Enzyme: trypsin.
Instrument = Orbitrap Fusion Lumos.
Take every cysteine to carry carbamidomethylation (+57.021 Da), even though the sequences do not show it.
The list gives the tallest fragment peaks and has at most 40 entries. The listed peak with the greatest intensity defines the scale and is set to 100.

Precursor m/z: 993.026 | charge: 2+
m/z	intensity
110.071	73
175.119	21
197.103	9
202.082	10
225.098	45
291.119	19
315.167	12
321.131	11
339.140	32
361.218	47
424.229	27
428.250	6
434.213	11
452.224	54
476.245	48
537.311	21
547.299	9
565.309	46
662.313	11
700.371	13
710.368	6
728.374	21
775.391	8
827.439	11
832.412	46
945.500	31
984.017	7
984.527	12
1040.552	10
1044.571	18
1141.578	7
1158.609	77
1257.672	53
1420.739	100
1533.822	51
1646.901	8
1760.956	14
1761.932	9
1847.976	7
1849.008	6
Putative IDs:
1. HSNLLYVNVIGLADDSVR (almost certain)
Mods: none | Intensity explained: 97% | Bond coverage: 15 of 17 | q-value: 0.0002 | Stretches of unproven order: A13-D14, S16-V17
Fragment ions: 175.12: y1; 361.22: y3; 476.25: y4; 662.31: y6; 775.39: y7; 832.41: y8; 945.50: y9; 1044.57: y10; 1158.61: y11; 1257.67: y12; 1420.74: y13; 1533.82: y14; 1646.90: y15; 1760.96: y16; 1847.98: y17; 225.10: b2; 339.14: b3; 452.22: b4; 565.31: b5; 728.37: b6; 827.44: b7; 1040.55: b9; 1141.58: y11-NH3; 321.13: b3-H2O; 434.21: b4-H2O; 547.30: b5-H2O; 710.37: b6-H2O; 197.10: a2; 424.23: a4; 537.31: a5; 700.37: a6; 984.02: p-H2O^2+; 202.08: internal SN; 315.17: internal SNL; 428.25: internal SNLL; 110.07: Imm-H; 984.53: p-H2O^2+ 13C